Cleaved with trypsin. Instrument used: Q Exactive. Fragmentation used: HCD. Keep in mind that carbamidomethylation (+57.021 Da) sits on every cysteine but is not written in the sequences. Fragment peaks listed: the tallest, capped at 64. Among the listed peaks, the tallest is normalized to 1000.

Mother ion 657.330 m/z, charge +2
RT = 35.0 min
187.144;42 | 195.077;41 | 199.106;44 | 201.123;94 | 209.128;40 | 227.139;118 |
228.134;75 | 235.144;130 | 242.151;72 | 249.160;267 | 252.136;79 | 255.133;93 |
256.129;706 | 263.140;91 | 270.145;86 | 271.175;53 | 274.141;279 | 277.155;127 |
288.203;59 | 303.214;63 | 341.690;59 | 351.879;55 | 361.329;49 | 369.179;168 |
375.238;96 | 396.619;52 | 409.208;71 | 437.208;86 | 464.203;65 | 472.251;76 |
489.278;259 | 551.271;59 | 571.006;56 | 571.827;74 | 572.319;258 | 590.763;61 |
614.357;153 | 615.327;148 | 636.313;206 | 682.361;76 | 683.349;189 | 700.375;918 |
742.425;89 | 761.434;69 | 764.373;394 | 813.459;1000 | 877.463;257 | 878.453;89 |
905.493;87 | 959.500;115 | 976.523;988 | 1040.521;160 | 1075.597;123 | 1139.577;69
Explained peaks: 288.203 y2 +LR, 375.238 y3 +S, 489.278 y4 +N, 636.313 y5 +M[Oxidation], 764.373 y6 +Q, 877.463 y7 +L, 1040.521 y8 +Y, 1139.577 y9 +V, 274.141 b3 +SSV, 437.208 b4 +Y, 271.175 y2-NH3, 472.251 y4-NH3, 572.319 y5-CH4SO, 700.375 y6-CH4SO, 813.459 y7-CH4SO, 976.523 y8-CH4SO, 1075.597 y9-CH4SO, 256.129 b3-H2O, 409.208 a4
Peptide matches:
1. SSVYLQM[Oxidation]NSLR | 0.99
Mods: oxidation on M7 | Elemental formula: C55H92N16O19S | Monoisotopic mass: 1312.6445 Da | Share of listed intensity explained: 66% | Cleavages seen: 8 of 10